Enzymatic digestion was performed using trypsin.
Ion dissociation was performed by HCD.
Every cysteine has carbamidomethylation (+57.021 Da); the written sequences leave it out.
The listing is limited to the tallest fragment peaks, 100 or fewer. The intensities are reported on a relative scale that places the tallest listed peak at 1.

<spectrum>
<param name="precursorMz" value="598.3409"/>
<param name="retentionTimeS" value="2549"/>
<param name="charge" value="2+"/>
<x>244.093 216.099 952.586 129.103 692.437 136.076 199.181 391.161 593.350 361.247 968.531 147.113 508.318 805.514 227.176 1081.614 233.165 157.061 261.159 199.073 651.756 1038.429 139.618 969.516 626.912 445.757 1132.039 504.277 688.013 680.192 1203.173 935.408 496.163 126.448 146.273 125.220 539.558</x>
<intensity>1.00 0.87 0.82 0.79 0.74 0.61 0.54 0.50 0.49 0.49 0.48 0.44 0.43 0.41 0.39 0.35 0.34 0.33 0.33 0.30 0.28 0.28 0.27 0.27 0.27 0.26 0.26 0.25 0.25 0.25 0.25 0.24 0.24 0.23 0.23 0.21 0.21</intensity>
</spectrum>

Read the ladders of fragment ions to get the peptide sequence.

At charge 2+, a precursor m/z of 598.3409 gives a neutral mass of 1194.667 Da.

y series (read from the C-terminus; start 19.018, water plus a proton):
y1 147.113: +128.095 = K
y3 361.247: +214.134 = a mass that would fit L/I + T
y4 508.318: +147.071 = F
y6 692.437: +184.119 = a mass that would fit A + L/I
y7 805.514: +113.077 = L/I
y8 952.586: +147.072 = F
y9 1081.614: +129.028 = E
What is left from the last y ion to MH+: 114.06 = N

From a start of one proton (1.007), the b ions read from the N-terminal end:
b2 244.093: +243.086 = a mass that would fit D + Q, or E + N, or G + W
b3 391.161: +147.068 = F

Reading, N- to C-terminus: NEFL<184.119>F<214.134>K (unresolved stretches are given as masses). L = Leu or Ile.

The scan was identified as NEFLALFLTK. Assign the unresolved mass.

Gap 184.119 -> AL (184.121)
Gap 214.134 -> LT (214.132)
Whole peptide: calculated 1194.665 Da, measured 1194.667.

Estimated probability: 0.99
What each peak is:
  129.103 y1-H2O+
  147.113 y1+
  216.099 a2+
  233.165 internal FL-CO
  244.093 b2+
  261.159 internal FL
  361.247 y3+
  391.161 b3+
  508.318 y4+
  692.437 y6+
  805.514 y7+
  952.586 y8+
  1081.614 y9+